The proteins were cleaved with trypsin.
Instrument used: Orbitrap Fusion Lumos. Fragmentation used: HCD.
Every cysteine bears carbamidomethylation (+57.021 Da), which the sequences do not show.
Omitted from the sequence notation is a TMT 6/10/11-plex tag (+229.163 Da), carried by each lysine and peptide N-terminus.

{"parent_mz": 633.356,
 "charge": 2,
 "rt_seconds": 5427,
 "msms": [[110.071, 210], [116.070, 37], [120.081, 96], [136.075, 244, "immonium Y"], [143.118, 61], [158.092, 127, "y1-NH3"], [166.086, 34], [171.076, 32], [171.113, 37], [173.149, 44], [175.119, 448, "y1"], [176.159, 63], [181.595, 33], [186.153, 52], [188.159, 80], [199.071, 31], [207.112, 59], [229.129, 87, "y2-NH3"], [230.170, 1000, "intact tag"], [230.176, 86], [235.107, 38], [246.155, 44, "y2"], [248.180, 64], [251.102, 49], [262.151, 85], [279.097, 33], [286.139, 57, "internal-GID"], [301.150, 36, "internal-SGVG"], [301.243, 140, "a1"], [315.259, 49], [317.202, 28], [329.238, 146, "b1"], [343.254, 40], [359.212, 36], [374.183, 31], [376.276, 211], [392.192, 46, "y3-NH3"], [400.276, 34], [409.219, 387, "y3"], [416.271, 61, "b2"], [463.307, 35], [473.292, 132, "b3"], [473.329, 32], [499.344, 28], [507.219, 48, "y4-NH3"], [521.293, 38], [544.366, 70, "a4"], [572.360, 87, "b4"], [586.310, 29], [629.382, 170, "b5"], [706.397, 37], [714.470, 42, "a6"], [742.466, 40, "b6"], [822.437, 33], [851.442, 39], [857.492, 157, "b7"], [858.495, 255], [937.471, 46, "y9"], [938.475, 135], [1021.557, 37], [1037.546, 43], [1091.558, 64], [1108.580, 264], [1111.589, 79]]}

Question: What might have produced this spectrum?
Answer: VSGVGIDYAR
Posterior probability: 99%

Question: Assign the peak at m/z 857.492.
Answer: The signal at m/z 857.492 corresponds to b7, namely the first 7 residues (VSGVGID), charge 1+.

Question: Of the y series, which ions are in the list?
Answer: y1, y2, y3 and y9.